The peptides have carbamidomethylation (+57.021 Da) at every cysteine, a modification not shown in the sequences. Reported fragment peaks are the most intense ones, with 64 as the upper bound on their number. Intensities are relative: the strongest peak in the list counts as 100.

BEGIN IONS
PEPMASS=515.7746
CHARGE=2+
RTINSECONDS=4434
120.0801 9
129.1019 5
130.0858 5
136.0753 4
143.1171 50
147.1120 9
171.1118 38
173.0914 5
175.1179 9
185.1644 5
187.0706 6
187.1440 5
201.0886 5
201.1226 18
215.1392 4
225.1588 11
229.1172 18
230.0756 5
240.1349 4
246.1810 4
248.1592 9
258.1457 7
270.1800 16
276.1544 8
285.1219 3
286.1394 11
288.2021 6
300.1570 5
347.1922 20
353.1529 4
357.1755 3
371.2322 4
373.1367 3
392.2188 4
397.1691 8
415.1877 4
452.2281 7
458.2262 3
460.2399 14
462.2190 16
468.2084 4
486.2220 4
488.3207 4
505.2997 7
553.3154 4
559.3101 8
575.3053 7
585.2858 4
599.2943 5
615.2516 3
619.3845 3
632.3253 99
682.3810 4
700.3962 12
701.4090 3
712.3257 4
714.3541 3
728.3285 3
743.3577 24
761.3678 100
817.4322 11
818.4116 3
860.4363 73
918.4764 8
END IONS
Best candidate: GLVEGLDAEK 0.99
Modified residues: none; Chemical formula: C44H75N11O17; Precursor error: +0.4 ppm; Backbone bonds with an ion: 8 of 9; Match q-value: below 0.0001; Species: Caenorhabditis elegans; Observed mass: 1029.535 Da; Order taken from the database: G1-L2
Ion assignments: 147.1120 y1, 276.1544 y2, 347.1922 y3, 462.2190 y4, 575.3053 y5, 632.3253 y6, 761.3678 y7, 860.4363 y8, 171.1118 b2, 270.1800 b3, 129.1019 y1-H2O, 130.0858 y1-NH3, 258.1457 y2-H2O, 743.3577 y7-H2O, 143.1171 a2, 173.0914 internal AE-CO, 187.0706 internal EG, 201.0886 internal AE, 201.1226 internal VE-CO, 229.1172 internal VE, 286.1394 internal VEG, 300.1570 internal EGL, 357.1755 internal GLDA

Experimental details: The sample derives from Caenorhabditis elegans. The sample: material: whole body; genotype: wild type; treatment: Escherichia coli OP50 (control); time: 12 h post L4 (young adult); medium: peptone-free medium plates. Proteins were digested with trypsin. The spectra come from Orbitrap Fusion Lumos, and fragmentation was by HCD.